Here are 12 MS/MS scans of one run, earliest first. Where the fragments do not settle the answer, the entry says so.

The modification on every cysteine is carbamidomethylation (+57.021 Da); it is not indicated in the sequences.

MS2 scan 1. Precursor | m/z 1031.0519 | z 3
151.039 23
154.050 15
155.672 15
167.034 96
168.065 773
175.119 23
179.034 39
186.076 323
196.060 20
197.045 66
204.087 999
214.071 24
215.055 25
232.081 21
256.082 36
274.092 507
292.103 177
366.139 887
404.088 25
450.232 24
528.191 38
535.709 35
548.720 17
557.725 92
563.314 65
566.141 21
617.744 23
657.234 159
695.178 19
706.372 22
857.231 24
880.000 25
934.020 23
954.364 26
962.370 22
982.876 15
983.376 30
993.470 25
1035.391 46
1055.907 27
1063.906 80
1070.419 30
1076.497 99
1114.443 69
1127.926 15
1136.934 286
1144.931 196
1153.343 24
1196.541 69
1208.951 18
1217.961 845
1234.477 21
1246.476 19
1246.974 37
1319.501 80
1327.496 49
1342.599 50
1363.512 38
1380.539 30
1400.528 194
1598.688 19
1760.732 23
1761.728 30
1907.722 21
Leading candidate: no reliable match

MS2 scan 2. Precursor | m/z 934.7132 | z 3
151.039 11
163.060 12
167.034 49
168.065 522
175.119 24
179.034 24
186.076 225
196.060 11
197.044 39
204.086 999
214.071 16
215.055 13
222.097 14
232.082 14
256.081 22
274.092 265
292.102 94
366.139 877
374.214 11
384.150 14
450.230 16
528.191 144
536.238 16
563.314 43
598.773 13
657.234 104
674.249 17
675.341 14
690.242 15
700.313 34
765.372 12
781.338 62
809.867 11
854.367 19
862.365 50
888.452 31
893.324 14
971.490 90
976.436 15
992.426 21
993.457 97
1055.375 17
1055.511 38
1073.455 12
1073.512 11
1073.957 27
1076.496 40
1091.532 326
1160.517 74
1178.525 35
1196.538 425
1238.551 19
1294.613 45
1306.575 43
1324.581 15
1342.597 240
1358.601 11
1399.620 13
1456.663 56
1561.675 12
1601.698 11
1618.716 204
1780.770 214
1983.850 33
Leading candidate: N[+1913.6770]VTAEQAR (confidence 0.90)
Modified residues: an N-glycan of composition HexNAc4Hex5NeuAc1 on N1
Calculated monoisotopic mass: 2801.1231 Da
Bonds covered: 3 of 7
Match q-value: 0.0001
Fragment ions: 204.09 [oxonium HexNAc] | 366.14 [oxonium HexHexNAc] | 168.07 [oxonium HexNAc-2H2O] | 1091.53 [Y1] | 274.09 [oxonium NeuAc-H2O] | 186.08 [oxonium HexNAc-H2O] | 1780.77 [Y5] | 1618.72 [Y4] | 528.19 [oxonium Hex2HexNAc] | 657.23 [oxonium HexHexNAcNeuAc] | 292.10 [oxonium NeuAc] | 1456.66 [Y3] | 1294.61 [Y2] | 888.45 [Y0] | 175.12 [y(1)] | 675.34 [y(6)] | 809.87 [Y4++] | 374.21 [y(3)]

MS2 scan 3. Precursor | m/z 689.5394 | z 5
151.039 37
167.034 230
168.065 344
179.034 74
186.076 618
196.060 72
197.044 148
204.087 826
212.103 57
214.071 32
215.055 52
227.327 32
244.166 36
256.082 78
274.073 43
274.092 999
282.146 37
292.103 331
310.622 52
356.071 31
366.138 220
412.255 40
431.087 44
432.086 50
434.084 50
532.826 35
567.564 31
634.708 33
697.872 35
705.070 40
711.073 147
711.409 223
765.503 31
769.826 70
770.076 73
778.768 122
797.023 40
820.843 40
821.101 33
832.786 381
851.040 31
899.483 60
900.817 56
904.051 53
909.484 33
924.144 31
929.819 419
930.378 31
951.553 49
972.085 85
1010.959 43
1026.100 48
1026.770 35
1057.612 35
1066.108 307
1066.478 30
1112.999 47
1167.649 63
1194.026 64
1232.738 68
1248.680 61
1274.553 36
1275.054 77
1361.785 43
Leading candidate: none found

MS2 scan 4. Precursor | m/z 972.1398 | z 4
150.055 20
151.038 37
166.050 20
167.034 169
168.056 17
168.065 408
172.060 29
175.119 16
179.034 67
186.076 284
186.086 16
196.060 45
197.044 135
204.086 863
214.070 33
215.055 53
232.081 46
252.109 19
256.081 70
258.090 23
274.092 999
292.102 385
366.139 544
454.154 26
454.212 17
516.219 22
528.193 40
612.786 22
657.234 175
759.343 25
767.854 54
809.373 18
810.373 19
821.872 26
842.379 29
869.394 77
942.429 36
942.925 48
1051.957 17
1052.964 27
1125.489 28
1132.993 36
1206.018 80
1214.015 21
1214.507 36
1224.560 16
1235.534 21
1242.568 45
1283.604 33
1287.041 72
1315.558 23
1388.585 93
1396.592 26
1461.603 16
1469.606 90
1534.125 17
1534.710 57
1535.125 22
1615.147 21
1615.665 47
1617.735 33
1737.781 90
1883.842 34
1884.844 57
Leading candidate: unknown

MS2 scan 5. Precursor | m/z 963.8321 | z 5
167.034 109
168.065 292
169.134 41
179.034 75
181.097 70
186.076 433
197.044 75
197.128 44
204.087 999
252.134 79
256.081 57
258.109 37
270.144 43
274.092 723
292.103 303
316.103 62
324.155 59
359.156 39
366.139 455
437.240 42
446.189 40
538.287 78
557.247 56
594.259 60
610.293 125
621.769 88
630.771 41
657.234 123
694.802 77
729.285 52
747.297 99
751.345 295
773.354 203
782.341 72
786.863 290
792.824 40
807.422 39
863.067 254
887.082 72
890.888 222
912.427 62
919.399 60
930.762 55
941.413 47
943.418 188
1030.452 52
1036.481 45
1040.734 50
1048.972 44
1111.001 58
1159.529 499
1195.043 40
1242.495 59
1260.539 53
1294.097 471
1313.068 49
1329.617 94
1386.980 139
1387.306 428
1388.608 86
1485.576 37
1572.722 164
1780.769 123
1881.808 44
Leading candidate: IPSCDSSPVSTEQLAPTAPPELTPVVQDCYHGDGQSYR and O-linked sugar of composition HexNAc1Hex1NeuAc1 (+656.228 Da), position not fixed by the fragments (confidence 0.90)
Fragment ions: 204.09 [oxonium HexNAc] | 274.09 [oxonium NeuAc-H2O] | 1159.53 [y(20)++] | 1294.10 [y(23)++] | 366.14 [oxonium HexHexNAc] | 186.08 [oxonium HexNAc-H2O] | 1387.31 [Y0+++ iso1] | 292.10 [oxonium NeuAc] | 168.07 [oxonium HexNAc-2H2O] | 863.07 [y(23)+++] | 890.89 [y(15)++] | 773.35 [y(20)+++] | 943.42 [b(9)] | 1572.72 [b(15)] | 1386.98 [Y0+++] | 610.29 [y(5)] | 657.23 [oxonium HexHexNAcNeuAc] | 1780.77 [y(15)] | 747.30 [b(7)] | 1329.62 [y(24)++] | 1388.61 [b(13)] | 252.13 [int APT-H2O] | 538.29 [int PPELT] | 782.34 [y(7)] | 594.26 [y(15)+++] | 919.40 [y(8)] | 1242.50 [y(10)] | 324.16 [int PPE] | 1111.00 [y(19)++] | 1260.54 [b(12)] | 1030.45 [b(10)] | 729.29 [b(7)-H2O] | 941.41 [y(16)++] | 197.13 [int PV] | 1881.81 [y(16)] | 270.14 [int APT] | 437.24 [int PPEL] | 169.13 [int PV-CO] | 1195.04 [y(21)++] | 792.82 [y(13)++] | 446.19 [int STEQ] | 359.16 [int TEQ] | 258.11 [int EQ] | 1485.58 [y(12)]

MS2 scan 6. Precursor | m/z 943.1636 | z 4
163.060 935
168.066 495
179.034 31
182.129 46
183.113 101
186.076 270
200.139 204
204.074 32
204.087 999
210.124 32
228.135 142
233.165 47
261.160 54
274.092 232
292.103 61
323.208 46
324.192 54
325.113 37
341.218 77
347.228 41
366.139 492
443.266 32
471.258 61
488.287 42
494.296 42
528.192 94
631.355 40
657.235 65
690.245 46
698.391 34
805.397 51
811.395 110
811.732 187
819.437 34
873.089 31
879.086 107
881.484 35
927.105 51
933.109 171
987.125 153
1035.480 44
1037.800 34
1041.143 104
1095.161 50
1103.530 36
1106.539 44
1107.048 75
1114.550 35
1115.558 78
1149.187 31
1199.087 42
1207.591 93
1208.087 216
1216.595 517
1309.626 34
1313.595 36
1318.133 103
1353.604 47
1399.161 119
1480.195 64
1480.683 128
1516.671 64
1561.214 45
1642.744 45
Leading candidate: QVLFLDTVYGNCSTHFTVK with an N-glycan of about 1541 Da, composition not settled (confidence 0.90)
Fragment ions: 204.09 [oxonium HexNAc] | 1216.60 [Y1++] | 168.07 [oxonium HexNAc-2H2O] | 366.14 [oxonium HexHexNAc] | 186.08 [oxonium HexNAc-H2O] | 200.14 [a(2)] | 811.73 [Y1+++ iso1] | 933.11 [Y3+++] | 987.13 [Y4+++] | 228.14 [b(2)] | 1480.68 [b(13)-NH3] | 1399.16 [Y3++] | 811.40 [Y1+++] | 879.09 [Y2+++] | 1041.14 [Y5+++] | 1318.13 [Y2++] | 528.19 [oxonium Hex2HexNAc] | 341.22 [b(3)] | 1480.20 [Y4++] | 471.26 [b(4)-NH3] | 261.16 [int LF] | 324.19 [b(3)-NH3] | 233.17 [int LF-CO] | 323.21 [b(3)-H2O] | 1561.21 [Y5++] | 494.30 [y(4)] | 488.29 [b(4)] | 347.23 [y(3)] | 631.36 [y(5)] | 1313.60 [y(11)] | 819.44 [y(7)] | 698.39 [b(6)-H2O] | 210.12 [b(2)-H2O]

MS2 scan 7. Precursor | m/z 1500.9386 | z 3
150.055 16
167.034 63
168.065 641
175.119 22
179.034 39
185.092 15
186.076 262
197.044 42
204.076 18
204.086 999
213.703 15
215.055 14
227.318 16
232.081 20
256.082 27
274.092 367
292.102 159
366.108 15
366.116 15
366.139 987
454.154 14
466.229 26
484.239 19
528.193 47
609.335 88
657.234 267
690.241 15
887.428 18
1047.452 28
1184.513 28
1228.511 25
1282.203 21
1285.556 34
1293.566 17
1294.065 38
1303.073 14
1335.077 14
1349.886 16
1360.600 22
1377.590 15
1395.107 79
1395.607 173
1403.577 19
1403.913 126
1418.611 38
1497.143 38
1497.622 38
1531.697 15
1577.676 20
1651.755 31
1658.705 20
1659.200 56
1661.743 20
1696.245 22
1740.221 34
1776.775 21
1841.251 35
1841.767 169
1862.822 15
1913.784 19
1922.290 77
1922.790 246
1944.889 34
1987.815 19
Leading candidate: SPYYN[+1913.6770]VSDEISFHCYDGYTLR isolated at M+1 (confidence 0.90)
Modified residues: an N-glycan of composition HexNAc4Hex5NeuAc1 on N5
Calculated monoisotopic mass: 4498.7939 Da
Bonds covered: 8 of 20
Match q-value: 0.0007
Fragment ions: 204.09 [oxonium HexNAc] | 366.14 [oxonium HexHexNAc] | 168.07 [oxonium HexNAc-2H2O] | 274.09 [oxonium NeuAc-H2O] | 657.23 [oxonium HexHexNAcNeuAc] | 186.08 [oxonium HexNAc-H2O] | 1395.61 [Y1++ iso1] | 292.10 [oxonium NeuAc] | 609.34 [y(5)] | 1395.11 [Y1++] | 1659.20 [Y4++ iso1] | 528.19 [oxonium Hex2HexNAc] | 1294.07 [Y0++ iso1] | 1418.61 [y(11)] | 1184.51 [y(9)] | 1047.45 [y(8)] | 175.12 [y(1)] | 1577.68 [Y3++] | 1658.71 [Y4++] | 887.43 [y(7)] | 1293.57 [Y0++] | 185.09 [b(2)] | 1531.70 [y(12)]

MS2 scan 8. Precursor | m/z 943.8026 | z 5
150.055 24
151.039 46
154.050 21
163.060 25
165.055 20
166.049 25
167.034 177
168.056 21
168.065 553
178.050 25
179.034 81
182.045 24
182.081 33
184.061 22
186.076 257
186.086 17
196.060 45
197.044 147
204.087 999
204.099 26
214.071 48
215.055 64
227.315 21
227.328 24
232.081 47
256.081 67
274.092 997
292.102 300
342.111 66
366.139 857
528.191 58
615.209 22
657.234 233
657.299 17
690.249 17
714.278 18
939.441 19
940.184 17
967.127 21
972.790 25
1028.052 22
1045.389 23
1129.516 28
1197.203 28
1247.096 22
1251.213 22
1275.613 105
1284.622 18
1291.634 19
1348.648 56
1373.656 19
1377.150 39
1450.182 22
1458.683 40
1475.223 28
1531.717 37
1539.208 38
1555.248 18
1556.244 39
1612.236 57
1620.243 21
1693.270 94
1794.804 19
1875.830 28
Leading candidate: LAGKPTHVNVSVVMAEVDGTCY plus an N-glycan near 2368 Da; its composition is open (confidence 0.90)
Fragment ions: 204.09 [oxonium HexNAc] | 274.09 [oxonium NeuAc-H2O] | 366.14 [oxonium HexHexNAc] | 168.07 [oxonium HexNAc-2H2O] | 292.10 [oxonium NeuAc] | 186.08 [oxonium HexNAc-H2O] | 657.23 [oxonium HexHexNAcNeuAc] | 1275.61 [Y1++] | 342.11 [y(2)] | 528.19 [oxonium Hex2HexNAc] | 1348.65 [Y1+Fuc++] | 1377.15 [Y2++] | 1539.21 [Y4++] | 182.08 [y(1)] | 1045.39 [y(9)] | 1450.18 [Y2+Fuc++] | 615.21 [y(5)] | 1620.24 [Y5++] | 967.13 [Y2+Fuc+++] | 714.28 [y(6)]

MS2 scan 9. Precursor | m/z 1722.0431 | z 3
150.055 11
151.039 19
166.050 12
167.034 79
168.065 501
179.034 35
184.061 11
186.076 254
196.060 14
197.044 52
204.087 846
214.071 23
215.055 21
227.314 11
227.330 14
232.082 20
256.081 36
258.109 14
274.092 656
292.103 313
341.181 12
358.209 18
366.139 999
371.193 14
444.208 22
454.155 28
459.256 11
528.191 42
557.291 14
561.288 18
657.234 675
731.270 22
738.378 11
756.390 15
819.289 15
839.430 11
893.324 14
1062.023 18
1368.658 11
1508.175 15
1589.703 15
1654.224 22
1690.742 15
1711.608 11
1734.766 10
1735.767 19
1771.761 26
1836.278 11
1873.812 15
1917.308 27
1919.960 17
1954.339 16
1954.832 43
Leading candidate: SVQEIQATFFYFTPNK plus an N-glycan near 3244 Da; its composition is open (confidence 0.90)
Fragment ions: 366.14 [oxonium HexHexNAc] | 204.09 [oxonium HexNAc] | 657.23 [oxonium HexHexNAcNeuAc] | 274.09 [oxonium NeuAc-H2O] | 168.07 [oxonium HexNAc-2H2O] | 292.10 [oxonium NeuAc] | 186.08 [oxonium HexNAc-H2O] | 528.19 [oxonium Hex2HexNAc] | 444.21 [b(4)] | 358.21 [y(3)] | 1062.02 [Y1++] | 1919.96 [Y0] | 756.39 [b(7)] | 557.29 [b(5)] | 371.19 [int QEI] | 258.11 [int QE] | 341.18 [y(3)-NH3] | 738.38 [b(7)-H2O] | 459.26 [y(4)] | 839.43 [b(8)-H2O]

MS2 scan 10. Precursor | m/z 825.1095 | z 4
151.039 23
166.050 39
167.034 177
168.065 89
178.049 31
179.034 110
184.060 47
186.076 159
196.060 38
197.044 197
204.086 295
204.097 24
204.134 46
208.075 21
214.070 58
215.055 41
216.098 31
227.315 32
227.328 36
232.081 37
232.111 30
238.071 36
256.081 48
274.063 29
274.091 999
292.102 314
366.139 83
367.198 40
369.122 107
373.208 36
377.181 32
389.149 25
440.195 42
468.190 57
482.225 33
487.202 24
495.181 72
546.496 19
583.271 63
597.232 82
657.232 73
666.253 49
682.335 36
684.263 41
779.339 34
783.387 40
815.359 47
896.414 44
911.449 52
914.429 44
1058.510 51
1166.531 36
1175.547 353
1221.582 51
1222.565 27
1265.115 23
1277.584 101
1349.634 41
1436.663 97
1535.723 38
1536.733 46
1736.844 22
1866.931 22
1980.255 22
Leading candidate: EPCVESLVSQYFQTVTDYGK, carrying O-linked sugar of composition HexNAc1Hex1NeuAc2 (+947.323 Da) at an undetermined site (confidence 0.90)
Fragment ions: 274.09 [oxonium NeuAc-H2O] | 1175.55 [Y0++] | 292.10 [oxonium NeuAc] | 204.09 [oxonium HexNAc] | 186.08 [oxonium HexNAc-H2O] | 369.12 [b(3)-H2O] | 1436.66 [y(12)] | 168.07 [oxonium HexNAc-2H2O] | 366.14 [oxonium HexHexNAc] | 597.23 [b(5)-H2O] | 657.23 [oxonium HexHexNAcNeuAc] | 583.27 [y(5)] | 468.19 [b(4)-H2O] | 911.45 [y(8)] | 1058.51 [y(9)] | 1221.58 [y(10)] | 815.36 [b(7)] | 204.13 [y(2)] | 1536.73 [y(13) iso1] | 914.43 [b(8)] | 896.41 [b(8)-H2O] | 684.26 [b(6)-H2O] | 1349.63 [y(11)] | 783.39 [y(7)] | 367.20 [y(3)] | 1535.72 [y(13)] | 682.34 [y(6)] | 482.23 [y(4)] | 377.18 [int FQT] | 216.10 [int SQ] | 389.15 [int CVE]

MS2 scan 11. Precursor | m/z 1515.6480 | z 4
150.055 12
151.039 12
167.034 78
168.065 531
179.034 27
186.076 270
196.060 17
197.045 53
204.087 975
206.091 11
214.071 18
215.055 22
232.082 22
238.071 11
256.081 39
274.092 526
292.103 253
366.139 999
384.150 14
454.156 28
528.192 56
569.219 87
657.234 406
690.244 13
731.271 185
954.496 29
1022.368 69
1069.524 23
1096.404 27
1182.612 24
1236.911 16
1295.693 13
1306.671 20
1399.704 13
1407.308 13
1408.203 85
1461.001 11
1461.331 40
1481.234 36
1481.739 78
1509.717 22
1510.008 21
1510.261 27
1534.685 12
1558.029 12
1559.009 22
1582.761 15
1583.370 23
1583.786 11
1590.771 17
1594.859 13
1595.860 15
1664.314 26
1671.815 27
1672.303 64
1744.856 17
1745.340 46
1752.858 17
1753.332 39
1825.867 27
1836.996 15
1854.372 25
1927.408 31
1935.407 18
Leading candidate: AFENVTDLQWLILDHNLLENSK carrying about 3447 Da of N-glycan of unsettled composition (confidence 0.90)
Fragment ions: 366.14 [oxonium HexHexNAc] | 204.09 [oxonium HexNAc] | 168.07 [oxonium HexNAc-2H2O] | 274.09 [oxonium NeuAc-H2O] | 657.23 [oxonium HexHexNAcNeuAc] | 186.08 [oxonium HexNAc-H2O] | 292.10 [oxonium NeuAc] | 1408.20 [Y1++] | 1481.74 [Y1+Fuc++ iso1] | 1672.30 [Y4++ iso1] | 528.19 [oxonium Hex2HexNAc] | 1481.23 [Y1+Fuc++] | 954.50 [y(8)] | 1671.82 [Y4++] | 1182.61 [y(10)] | 1069.52 [y(9)] | 1306.67 [Y0++] | 1590.77 [Y3++] | 1595.86 [y(13) iso1] | 1582.76 [Y2+Fuc++] | 1295.69 [y(11)] | 1594.86 [y(13)]

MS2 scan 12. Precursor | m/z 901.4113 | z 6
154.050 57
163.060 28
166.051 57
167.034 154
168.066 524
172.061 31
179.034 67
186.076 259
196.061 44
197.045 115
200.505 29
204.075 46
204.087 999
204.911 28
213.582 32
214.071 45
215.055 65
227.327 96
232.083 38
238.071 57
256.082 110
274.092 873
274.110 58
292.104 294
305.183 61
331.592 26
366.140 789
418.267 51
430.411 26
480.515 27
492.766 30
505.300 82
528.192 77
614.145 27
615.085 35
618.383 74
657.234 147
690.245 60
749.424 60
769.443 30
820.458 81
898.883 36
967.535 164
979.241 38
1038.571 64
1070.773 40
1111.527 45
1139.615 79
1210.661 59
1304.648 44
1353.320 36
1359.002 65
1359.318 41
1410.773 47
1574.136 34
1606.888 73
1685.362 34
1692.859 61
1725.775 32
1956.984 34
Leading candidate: QLAHQSNSTNIFFSPVSIATAFAMLSLGTK with an N-glycan of about 2222 Da, composition not settled (confidence 0.90)
Fragment ions: 204.09 [oxonium HexNAc] | 274.09 [oxonium NeuAc-H2O] | 366.14 [oxonium HexHexNAc] | 168.07 [oxonium HexNAc-2H2O] | 292.10 [oxonium NeuAc] | 186.08 [oxonium HexNAc-H2O] | 967.54 [y(9)] | 657.23 [oxonium HexHexNAcNeuAc] | 505.30 [y(5)] | 820.46 [y(8)] | 1139.62 [y(11)] | 528.19 [oxonium Hex2HexNAc] | 618.38 [y(6)] | 1606.89 [y(16)] | 1038.57 [y(10)] | 305.18 [y(3)] | 1692.86 [Y1++] | 749.42 [y(7)] | 1210.66 [y(12)] | 418.27 [y(4)] | 1410.77 [y(14)] | 1304.65 [Y4+++]

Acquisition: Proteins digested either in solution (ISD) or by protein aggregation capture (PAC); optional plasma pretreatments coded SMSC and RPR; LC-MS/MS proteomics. Digestion protease: trypsin. Precursor fragmentation: HCD.